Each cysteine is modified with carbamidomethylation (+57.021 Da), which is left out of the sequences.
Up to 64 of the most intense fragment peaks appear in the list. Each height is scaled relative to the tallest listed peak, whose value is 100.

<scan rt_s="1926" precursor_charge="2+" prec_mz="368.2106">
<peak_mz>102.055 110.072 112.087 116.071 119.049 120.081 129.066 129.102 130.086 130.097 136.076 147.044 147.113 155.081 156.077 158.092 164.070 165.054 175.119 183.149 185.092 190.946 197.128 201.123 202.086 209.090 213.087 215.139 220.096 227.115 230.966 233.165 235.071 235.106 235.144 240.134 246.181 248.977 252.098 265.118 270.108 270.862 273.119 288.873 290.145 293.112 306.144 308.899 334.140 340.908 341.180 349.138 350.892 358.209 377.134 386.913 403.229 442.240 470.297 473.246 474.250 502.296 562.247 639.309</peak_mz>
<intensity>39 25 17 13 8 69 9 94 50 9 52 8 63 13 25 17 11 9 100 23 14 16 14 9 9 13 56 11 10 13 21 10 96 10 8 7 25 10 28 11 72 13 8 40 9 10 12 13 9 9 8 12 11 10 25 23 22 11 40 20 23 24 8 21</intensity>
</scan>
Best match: TGFLAAR
Assignment confidence: 0.75
Peaks accounted for: 175.119 -> y1, 306.144 -> b3, 158.092 -> y1-NH3, 112.087 -> immonium R-NH3, 120.081 -> immonium F

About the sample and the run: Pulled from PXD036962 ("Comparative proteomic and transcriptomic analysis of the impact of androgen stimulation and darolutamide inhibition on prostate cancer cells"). The specimen is from Homo sapiens. Conditions of this sample: strain: VCaP; material: prostate cancer cell line. The digest was prepared with trypsin. Instrument: Q Exactive Plus; fragmentation: HCD.